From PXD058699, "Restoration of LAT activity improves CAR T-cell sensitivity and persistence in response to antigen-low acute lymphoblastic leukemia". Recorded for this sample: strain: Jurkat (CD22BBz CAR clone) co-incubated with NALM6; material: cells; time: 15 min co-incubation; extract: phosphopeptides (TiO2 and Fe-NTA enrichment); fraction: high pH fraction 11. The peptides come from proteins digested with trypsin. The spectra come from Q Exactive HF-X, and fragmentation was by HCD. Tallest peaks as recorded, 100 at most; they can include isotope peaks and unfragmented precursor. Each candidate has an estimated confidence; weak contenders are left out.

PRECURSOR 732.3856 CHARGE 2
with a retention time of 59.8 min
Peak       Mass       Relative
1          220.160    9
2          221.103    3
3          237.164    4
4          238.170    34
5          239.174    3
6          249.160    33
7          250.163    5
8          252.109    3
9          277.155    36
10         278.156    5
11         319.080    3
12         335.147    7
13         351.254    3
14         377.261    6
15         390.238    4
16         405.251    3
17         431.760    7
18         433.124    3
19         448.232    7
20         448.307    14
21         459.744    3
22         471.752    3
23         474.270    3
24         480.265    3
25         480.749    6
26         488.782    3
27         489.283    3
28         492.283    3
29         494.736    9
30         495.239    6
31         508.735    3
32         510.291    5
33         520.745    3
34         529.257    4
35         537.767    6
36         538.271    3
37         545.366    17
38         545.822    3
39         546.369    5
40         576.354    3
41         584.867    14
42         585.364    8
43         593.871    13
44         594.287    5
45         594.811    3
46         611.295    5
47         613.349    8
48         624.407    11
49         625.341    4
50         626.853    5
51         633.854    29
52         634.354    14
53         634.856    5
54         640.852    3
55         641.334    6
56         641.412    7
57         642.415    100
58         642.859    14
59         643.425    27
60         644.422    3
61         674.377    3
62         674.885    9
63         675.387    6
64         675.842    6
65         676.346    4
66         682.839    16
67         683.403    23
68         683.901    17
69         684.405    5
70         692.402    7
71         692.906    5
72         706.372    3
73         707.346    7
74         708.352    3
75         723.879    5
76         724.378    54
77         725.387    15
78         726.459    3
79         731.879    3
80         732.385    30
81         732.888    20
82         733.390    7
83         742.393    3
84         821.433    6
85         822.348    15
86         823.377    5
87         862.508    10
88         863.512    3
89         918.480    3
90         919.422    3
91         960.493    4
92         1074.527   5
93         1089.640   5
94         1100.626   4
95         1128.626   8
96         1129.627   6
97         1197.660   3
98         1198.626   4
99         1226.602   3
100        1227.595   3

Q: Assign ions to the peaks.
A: 238.170 (y2 +SK[Label:2H(4)]), 351.254 (y3 +L), 448.307 (y4 +P), 545.366 (y5 +P), 642.415 (y6 +P), 960.493 (y8 +HT[Phospho]), 480.749 (y8++), 1074.527 (y9 +N), 537.767 (y9++), 675.842 (y11++ +YI), 277.155 (b2 +LY), 390.238 (b3 +I), 641.334 (b5 +NH), 822.348 (b6 +T[Phospho]), 919.422 (b7 +P), 508.735 (b8++ +P), 1226.602 (b10 +PL), 220.160 (y2-H2O), 624.407 (y6-H2O), 862.508 (y8-H3PO4), 431.760 (y8-H3PO4++), 488.782 (y9-H3PO4++), 529.257 (y9-NH3++), 1089.640 (y10-H3PO4), 626.853 (y11-H3PO4++), 724.378 (b6-H3PO4), 821.433 (b7-H3PO4), 918.480 (b8-H3PO4), 459.744 (b8-H3PO4++), 1128.626 (b10-H3PO4), 249.160 (a2), 613.349 (a5), 683.403 (p-H3PO4++), 723.879 (p-NH3++), 732.385 (p++), 252.109 (internal NH), 319.080 (internal HT[Phospho]), 405.251 (internal PPPL), 433.124 (internal NHT[Phospho]), 492.283 (internal PPPLS), 239.174 (y2 13C), 250.163 (a2 13C), 278.156 (b2 13C), 489.283 (y9-H3PO4++ 13C), 538.271 (y9++ 13C), 546.369 (y5 13C), 676.346 (y11++ 13C), 683.901 (p-H3PO4++ 13C), 684.405 (p-H3PO4++ 13C2), 725.387 (b6-H3PO4 13C), 732.888 (p++ 13C), 733.390 (p++ 13C2), 863.512 (y8-H3PO4 13C), 1129.627 (b10-H3PO4 13C), 1227.595 (b10 13C)

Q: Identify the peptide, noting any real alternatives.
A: LYINHT[Phospho]PPPLSK[Label:2H(4)]
Assignment confidence: 0.99
Runners-up: -

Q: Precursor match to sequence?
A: With a calculated m/z of 732.3834, the error comes to +3.0 ppm.

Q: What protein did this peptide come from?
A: THO complex subunit 2 (THOC2, Q8NI27), residues 1438 to 1449.

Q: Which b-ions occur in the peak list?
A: b2, b3, b5, b6, b7, b8 and b10.